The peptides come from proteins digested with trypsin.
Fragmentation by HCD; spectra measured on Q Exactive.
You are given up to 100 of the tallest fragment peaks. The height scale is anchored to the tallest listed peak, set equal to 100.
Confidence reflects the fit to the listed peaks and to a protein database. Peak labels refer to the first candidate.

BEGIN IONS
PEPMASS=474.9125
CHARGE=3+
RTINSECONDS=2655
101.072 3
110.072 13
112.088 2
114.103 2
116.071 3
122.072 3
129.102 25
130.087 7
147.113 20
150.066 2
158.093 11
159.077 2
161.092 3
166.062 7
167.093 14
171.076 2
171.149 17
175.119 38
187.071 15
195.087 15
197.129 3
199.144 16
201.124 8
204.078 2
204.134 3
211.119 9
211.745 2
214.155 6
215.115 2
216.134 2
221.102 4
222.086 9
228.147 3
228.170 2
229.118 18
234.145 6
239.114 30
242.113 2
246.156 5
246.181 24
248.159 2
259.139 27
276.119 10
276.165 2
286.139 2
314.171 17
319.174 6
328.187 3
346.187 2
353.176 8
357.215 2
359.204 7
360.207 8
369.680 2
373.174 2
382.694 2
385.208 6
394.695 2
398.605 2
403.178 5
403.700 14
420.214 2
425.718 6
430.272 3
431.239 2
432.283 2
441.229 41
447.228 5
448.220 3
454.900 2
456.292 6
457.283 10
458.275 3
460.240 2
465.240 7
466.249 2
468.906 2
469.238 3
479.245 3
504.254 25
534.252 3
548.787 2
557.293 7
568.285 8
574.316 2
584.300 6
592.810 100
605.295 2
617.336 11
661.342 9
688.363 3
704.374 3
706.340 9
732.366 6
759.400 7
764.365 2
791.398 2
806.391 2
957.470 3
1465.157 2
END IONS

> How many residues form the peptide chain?
Peptide length = 13 residues.

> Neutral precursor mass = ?
1421.716 Da, where the mass equals 3 times (m/z − 1.00728).

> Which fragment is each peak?
175.119 y1 +R
319.174 y3 +SG
447.228 y4 +Q
504.254 y5 +G
617.336 y6 +I
732.366 y7 +D
957.470 y9 +PQ
479.245 y9(2+)
557.293 y10(2+) +R
592.810 y11(2+) +A
661.342 y12(2+) +H
441.229 y12(3+)
239.114 b2 +TH
466.249 b4 +AR
346.187 b6(2+) +PQ
806.391 b7 +D
403.700 b7(2+)
460.240 b8(2+) +I
158.093 y1-NH3
215.115 y2-NH3
548.787 y10-NH3(2+)
584.300 y11-NH3(2+)
221.102 b2-H2O
394.695 b7-H2O(2+)
211.119 a2
468.906 parent-H2O(3+)
469.238 parent-NH3(3+)
286.139 int. DIG
101.072 immonium Q
110.072 immonium H
112.088 immonium R-NH3

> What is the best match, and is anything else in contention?
* THARPQDIGQSGR, 0.99